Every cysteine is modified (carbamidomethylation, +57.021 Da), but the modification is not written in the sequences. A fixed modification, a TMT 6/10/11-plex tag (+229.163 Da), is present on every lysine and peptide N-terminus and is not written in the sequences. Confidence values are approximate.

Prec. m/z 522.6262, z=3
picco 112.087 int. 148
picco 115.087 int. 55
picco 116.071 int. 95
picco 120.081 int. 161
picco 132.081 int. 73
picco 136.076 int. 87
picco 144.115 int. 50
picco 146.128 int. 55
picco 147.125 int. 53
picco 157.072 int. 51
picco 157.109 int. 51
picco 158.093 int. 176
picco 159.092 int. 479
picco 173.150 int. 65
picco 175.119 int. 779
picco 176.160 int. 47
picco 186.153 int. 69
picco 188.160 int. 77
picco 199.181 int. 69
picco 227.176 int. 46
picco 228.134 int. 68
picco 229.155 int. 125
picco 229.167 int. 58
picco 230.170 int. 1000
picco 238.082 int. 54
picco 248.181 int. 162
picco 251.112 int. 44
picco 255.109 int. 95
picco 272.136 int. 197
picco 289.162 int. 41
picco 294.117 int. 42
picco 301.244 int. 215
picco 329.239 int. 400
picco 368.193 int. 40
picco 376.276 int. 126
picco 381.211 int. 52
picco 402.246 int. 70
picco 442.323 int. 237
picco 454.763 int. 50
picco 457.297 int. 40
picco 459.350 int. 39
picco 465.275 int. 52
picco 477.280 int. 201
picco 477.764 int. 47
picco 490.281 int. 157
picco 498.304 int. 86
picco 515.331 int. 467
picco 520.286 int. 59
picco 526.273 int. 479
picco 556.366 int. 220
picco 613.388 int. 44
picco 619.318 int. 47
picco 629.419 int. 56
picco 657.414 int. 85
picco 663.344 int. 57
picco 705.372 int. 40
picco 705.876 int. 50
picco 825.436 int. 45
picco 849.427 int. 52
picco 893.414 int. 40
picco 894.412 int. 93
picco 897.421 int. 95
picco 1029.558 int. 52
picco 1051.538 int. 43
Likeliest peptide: VINTWADILNR with a sodium ion in place of a proton (+21.982 Da) (unlocalised) (prob. 0.90)
Protein's organism: Emiliania huxleyi
Fragment assignments: 175.12 y1, 289.16 y2, 402.25 y3, 515.33 y4, 619.32 y10(2+), 329.24 b1, 442.32 b2, 556.37 b3, 657.41 b4, 1051.54 b7, 157.11 y1-18, 158.09 y1-17, 272.14 y2-17, 498.30 y4-17, 705.37 y6-18, 301.24 a1, 629.42 a4, 199.18 internal-IL-28, 227.18 internal-IL, 228.13 internal-IN, 112.09 R-17 immonium, 159.09 W immonium, 230.17 whole tag

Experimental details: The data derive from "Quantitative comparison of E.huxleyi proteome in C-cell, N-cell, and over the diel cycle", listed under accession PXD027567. Sampled organism(s): Emiliania huxleyi. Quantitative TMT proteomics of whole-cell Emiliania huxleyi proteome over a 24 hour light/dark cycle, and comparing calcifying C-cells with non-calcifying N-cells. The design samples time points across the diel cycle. The protease here was trypsin. Spectra were recorded on Q Exactive HF using HCD fragmentation.